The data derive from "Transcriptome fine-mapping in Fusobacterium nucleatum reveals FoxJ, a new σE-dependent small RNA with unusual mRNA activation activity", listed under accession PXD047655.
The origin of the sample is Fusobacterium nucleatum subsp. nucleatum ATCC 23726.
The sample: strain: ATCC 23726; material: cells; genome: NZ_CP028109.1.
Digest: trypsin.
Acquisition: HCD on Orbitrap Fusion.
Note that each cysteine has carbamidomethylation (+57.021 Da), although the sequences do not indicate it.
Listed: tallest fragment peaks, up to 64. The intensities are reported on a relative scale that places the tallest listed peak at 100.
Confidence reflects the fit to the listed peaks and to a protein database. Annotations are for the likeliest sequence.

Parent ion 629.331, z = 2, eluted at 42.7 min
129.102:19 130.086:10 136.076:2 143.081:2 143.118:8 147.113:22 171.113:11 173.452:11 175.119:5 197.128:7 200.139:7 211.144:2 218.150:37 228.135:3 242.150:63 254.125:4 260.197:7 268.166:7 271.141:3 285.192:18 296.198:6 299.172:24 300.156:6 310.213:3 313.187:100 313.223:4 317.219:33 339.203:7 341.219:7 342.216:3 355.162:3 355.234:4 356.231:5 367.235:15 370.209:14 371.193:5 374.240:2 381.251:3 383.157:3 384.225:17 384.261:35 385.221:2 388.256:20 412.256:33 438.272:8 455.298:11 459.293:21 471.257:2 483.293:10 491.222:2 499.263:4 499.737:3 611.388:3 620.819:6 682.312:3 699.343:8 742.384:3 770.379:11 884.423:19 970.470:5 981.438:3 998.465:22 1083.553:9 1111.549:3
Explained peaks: 147.113: y1, 260.197: y2, 374.240: y3, 499.263: b4, 699.343: b6, 770.379: b7, 884.423: b8, 998.465: b9, 499.737: b9^2, 1111.549: b10, 129.102: y1-H2O, 130.086: y1-NH3, 356.231: y3-H2O, 471.257: y4-NH3, 254.125: b2-NH3, 682.312: b6-NH3, 981.438: b9-NH3, 491.222: b9-NH3^2, 742.384: a7, 970.470: a9, 1083.553: a10, 620.819: prec-NH3^2
ID: NRVEEAANNLK (99%)
Modifications: none
Bond coverage: 6 of 10
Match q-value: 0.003
From protein: Acetyl-coenzyme A carboxylase carboxyl transferase subunit alpha (accA, Q8RG99)
Protein positions: 234-244
Protein's organism: Fusobacterium nucleatum
Measured neutral mass: 1256.647 Da